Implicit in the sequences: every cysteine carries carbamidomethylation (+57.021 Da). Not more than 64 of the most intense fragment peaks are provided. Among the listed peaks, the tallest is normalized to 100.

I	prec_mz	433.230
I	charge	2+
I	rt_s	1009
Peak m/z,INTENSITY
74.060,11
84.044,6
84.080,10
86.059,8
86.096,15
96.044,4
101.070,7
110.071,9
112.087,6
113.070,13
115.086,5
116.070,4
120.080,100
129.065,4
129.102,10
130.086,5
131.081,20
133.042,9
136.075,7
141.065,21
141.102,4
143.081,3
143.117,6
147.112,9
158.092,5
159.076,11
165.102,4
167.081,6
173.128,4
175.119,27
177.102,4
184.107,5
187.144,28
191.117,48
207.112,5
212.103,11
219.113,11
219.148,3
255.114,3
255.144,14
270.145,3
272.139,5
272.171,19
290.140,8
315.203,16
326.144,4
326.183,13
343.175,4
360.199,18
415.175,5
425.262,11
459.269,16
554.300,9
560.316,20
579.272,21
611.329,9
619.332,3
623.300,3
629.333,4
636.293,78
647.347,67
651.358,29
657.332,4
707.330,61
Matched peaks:
175.119 y1
360.199 y3
459.269 y4
560.316 y5
647.347 y6
219.113 b2
158.092 y1-NH3
272.139 y2-NH3
343.175 y3-NH3
629.333 y6-H2O
191.117 a2
74.060 immonium T
112.087 immonium R-NH3
120.080 immonium F
Hits:
#1 AFSTVANR, secure
Formula: C37H60N12O12
Matched intensity: 37%
Bonds covered: 5 of 7
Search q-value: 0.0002
Protein match: AP2 domain transcription factor AP2XI-4 (AP2XI4, A0A125YUE1)
Protein's organism: Toxoplasma gondii
Order not fixed by the main ion series: A1-F2, A6-N7

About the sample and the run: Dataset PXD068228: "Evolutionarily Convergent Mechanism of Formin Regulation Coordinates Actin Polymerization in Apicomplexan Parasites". Origin (species): Toxoplasma gondii ME49. Experimental condition: strain: ME49; extract: in-gel tryptic digest. Digestion: trypsin. The instrument was Orbitrap Eclipse.